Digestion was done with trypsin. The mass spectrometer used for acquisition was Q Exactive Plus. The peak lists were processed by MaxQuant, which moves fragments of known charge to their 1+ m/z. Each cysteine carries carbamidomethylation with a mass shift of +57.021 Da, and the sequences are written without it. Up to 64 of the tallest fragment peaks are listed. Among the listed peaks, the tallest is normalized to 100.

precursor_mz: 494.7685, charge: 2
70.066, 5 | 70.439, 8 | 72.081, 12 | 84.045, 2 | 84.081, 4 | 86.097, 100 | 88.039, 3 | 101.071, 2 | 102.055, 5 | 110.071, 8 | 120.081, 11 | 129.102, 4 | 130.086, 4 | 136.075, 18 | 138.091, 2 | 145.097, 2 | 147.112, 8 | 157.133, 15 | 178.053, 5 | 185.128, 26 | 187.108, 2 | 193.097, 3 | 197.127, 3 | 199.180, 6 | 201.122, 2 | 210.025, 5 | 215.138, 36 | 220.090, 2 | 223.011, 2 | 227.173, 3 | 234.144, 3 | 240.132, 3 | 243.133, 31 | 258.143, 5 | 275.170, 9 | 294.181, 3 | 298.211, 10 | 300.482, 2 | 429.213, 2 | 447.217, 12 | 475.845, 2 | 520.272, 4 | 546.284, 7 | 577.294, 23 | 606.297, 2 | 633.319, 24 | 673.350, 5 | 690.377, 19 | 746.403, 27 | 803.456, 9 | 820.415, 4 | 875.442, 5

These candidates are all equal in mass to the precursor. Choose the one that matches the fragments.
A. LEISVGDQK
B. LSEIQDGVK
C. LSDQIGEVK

A, that is, LEISVGDQK. In terms of matched b and y ions, the counts are 8 for A, 4 for B and 3 for C.

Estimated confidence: 99%
Peak labels: y1 = 147.112, y2 = 275.170, y4 = 447.217, y5 = 546.284, y6 = 633.319, y7 = 746.403, y8 = 875.442, b2 = 243.133, y1-H2O = 129.102, y1-NH3 = 130.086, y2-NH3 = 258.143, a2 = 215.138, SV internal = 187.108, IS internal = 201.122, immonium V = 72.081, immonium E-H2O = 84.045, immonium K-NH3 = 84.081, immonium L/I = 86.097, immonium D = 88.039, immonium Q = 101.071, immonium E = 102.055